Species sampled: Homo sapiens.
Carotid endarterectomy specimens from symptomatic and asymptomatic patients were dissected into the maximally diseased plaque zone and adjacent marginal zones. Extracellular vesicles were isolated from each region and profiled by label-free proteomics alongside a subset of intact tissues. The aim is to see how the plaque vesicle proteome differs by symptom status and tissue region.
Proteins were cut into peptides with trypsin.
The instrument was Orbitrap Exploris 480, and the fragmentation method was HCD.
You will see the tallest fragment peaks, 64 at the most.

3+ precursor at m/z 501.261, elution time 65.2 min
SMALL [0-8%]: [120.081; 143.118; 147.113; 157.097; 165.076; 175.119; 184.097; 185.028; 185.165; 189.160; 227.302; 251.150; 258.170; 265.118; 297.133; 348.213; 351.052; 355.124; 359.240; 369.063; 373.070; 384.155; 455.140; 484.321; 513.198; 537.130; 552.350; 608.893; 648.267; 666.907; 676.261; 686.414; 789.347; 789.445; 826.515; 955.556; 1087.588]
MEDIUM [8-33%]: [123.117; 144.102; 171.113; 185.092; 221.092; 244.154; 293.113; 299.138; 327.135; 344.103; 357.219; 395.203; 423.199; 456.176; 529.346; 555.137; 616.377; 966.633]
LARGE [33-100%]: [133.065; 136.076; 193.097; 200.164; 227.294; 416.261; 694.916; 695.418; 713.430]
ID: GYYYEIPSIGAIR
Match confidence: confident
Modifications: none | Chemical formula: C71H104N16O20 | Calculated mass: 1500.7613 Da | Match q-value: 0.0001 | Observed mass: 1500.761 Da
Labelled peaks:
mz,ion
136.08,immonium Y
175.12,y1
193.10,a2
221.09,b2
348.21,y7-18^2+
357.22,y7^2+
359.24,y3
384.16,b3
416.26,y4
456.18,internal-YYE
529.35,y5
616.38,y6
648.27,a5
676.26,b5
695.42,y7-18
713.43,y7
789.35,b6
826.52,y8
955.56,y9